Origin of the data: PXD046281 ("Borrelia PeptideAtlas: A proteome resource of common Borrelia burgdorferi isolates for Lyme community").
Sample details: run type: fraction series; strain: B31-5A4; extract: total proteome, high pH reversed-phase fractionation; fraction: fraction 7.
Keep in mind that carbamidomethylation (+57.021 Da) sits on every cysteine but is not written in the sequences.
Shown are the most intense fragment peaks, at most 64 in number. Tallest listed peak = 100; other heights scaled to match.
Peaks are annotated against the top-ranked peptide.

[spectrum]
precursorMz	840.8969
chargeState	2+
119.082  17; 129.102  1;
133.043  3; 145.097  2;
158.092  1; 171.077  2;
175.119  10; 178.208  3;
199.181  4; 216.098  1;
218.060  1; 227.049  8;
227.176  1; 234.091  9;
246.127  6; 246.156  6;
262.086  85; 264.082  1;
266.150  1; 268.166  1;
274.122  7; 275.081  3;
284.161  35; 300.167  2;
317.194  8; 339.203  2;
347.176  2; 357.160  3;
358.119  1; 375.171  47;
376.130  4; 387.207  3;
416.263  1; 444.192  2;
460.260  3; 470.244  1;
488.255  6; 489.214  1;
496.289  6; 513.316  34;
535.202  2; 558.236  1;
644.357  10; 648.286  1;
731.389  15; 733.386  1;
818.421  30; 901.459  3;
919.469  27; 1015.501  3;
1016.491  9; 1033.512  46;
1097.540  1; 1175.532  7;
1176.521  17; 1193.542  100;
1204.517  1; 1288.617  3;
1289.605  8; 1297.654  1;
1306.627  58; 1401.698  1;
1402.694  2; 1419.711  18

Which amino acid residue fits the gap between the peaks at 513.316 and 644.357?
With a residue mass of 131.040, methionine (M) matches the gap of 131.041.

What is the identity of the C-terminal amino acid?
Arginine, R.

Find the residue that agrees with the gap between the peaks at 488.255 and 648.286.
gap=160.031; residue=cysteine (C) with carbamidomethylation; residue mass=160.031

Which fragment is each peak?
175.119: y1
246.156: y2
317.194: y3
416.263: y4
513.316: y5
644.357: y6
731.389: y7
818.421: y8
919.469: y9
1033.512: y10
1193.542: y11
1306.627: y12
1419.711: y13
262.086: b2
375.171: b3
488.255: b4
648.286: b5
158.092: y1-NH3
300.167: y3-NH3
496.289: y5-NH3
901.459: y9-H2O
1015.501: y10-H2O
1016.491: y10-NH3
1175.532: y11-H2O
1176.521: y11-NH3
1288.617: y12-H2O
1289.605: y12-NH3
1401.698: y13-H2O
1402.694: y13-NH3
357.160: b3-H2O
470.244: b4-H2O
234.091: a2
347.176: a3
460.260: a4
199.181: int II-CO
216.098: int NT
227.176: int II
246.127: int CI-CO
268.166: int PVA
274.122: int CI
275.081: int CN
339.203: int PVAA
358.119: int CNT-H2O
376.130: int CNT
387.207: int CII
489.214: int ICNT
133.043: immonium C(cam)

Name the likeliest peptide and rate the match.
TCIICNTSSMPVAAR [0.99]

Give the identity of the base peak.
You are looking at y11 at m/z 1193.542, which corresponds to the last 11 residues (CNTSSMPVAAR), charge 1+.

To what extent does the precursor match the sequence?
Error in ppm: -0.1 (calculated m/z 840.8969).